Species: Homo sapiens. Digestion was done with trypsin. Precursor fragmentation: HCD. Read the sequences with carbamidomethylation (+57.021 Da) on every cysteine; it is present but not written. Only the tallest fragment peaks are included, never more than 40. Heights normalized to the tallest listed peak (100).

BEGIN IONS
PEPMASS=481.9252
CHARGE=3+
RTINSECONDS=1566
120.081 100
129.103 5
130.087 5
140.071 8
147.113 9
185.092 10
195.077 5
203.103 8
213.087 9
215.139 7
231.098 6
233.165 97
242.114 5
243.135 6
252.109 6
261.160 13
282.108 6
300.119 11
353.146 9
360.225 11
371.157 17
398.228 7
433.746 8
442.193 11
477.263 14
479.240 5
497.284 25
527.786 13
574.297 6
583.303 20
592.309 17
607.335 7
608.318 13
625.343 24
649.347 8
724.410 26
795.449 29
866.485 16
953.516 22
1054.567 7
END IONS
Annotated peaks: Imm-F 120.08, y1-H2O 129.10, y1-NH3 130.09, y1 147.11, internal ET-CO 203.10, internal ET-H2O 213.09, internal IE-CO 215.14, internal ET 231.10, a2 233.17, internal IE 243.14, internal HN 252.11, b2 261.16, y3 360.23, y7²⁺ 398.23, y8²⁺ 433.75, y9²⁺ 477.26, internal VQHN 479.24, y4 497.28, y10²⁺ 527.79, y11-H2O²⁺ 583.30, y11²⁺ 592.31, y5-NH3 608.32, y5 625.34, y6 724.41, y7 795.45, y8 866.49, y9 953.52, y10 1054.57
Possible sequences:
* FIETSAAVQHNVK, 99%
PTMs: none; Formula: C64H102N18O20; Calculated mass: 1442.7518 Da; Mass error: +1.4 ppm; Organism: Homo sapiens; Precursor neutral mass: 1442.754 Da; Stretches of unproven order: F1-I2, N11-V12